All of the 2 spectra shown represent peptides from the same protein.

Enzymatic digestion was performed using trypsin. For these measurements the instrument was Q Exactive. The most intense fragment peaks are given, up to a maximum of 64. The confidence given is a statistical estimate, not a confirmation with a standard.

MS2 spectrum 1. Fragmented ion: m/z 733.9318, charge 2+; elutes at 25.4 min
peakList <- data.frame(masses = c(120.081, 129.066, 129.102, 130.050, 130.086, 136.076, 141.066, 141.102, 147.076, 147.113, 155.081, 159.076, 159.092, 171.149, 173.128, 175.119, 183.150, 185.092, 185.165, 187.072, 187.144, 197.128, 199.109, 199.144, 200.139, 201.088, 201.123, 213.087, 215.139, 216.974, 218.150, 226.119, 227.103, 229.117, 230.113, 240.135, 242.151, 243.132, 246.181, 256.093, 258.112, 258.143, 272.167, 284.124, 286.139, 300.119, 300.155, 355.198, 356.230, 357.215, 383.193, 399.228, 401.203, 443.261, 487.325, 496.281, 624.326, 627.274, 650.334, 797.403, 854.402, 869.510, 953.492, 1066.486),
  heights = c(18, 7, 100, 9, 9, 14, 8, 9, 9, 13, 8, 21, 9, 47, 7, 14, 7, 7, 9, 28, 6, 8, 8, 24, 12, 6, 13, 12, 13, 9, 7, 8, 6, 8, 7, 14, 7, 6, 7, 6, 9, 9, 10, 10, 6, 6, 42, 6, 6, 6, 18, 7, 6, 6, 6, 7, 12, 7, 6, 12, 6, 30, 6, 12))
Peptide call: GELVAKPGEVIQVK (prob. 99%)
Peak labels: 129.102 -> y1-H2O; 300.155 -> b3; 869.510 -> y8; 187.072 -> b2; 159.076 -> a2; 383.193 -> internal PGEV; 147.113 -> y1; 284.124 -> internal PGE; 130.086 -> y1-NH3; 246.181 -> y2; 399.228 -> b4; 487.325 -> y4; 286.139 -> internal GEV; 357.215 -> y3-NH3; 356.230 -> y3-H2O

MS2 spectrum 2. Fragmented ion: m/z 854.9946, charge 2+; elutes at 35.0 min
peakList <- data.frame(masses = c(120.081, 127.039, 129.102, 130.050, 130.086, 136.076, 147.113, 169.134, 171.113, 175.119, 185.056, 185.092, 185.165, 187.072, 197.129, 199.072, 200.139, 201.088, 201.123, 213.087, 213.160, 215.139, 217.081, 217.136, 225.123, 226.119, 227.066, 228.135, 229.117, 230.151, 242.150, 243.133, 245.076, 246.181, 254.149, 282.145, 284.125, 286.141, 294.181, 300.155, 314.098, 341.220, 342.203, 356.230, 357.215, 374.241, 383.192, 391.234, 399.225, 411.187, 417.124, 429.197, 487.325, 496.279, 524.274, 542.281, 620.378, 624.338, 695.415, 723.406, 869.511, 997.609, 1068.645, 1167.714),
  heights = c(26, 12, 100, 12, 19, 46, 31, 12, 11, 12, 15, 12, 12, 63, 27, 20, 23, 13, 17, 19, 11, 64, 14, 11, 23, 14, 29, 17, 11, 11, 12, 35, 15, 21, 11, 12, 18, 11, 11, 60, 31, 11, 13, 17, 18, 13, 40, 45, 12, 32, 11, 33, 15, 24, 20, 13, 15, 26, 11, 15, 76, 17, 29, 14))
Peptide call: EIGELVAKPGEVIQVK (prob. 99%)
Peak labels: 129.102 -> y1-H2O; 869.511 -> y8; 215.139 -> a2; 300.155 -> b3; 383.192 -> internal PGEV; 243.133 -> b2; 429.197 -> b4; 411.187 -> b4-H2O; 147.113 -> y1; 1068.645 -> y10; 624.338 -> internal PGEVIQ; 496.279 -> internal PGEVI; 225.123 -> b2-H2O; 246.181 -> y2; 524.274 -> b5-H2O; 130.086 -> y1-NH3; 357.215 -> y3-NH3; 284.125 -> internal PGE; 997.609 -> y9; 356.230 -> y3-H2O; 487.325 -> y4; 723.406 -> b14-H2O(2+); 1167.714 -> y11; 542.281 -> b5; 374.241 -> y3; 342.203 -> internal ELV; 399.225 -> internal GELV; 282.145 -> b3-H2O; 286.141 -> internal GEV; 341.220 -> internal VIQ

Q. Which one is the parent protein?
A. Inorganic pyrophosphatase (AA0117_g6906, A0A177DNM8, Alternaria alternata).

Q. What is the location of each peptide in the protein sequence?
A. EIGELVAKPGEVIQVK (124-139), GELVAKPGEVIQVK (126-139).

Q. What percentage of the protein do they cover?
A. The peptides include 16 of the 288 residues of the protein (6%).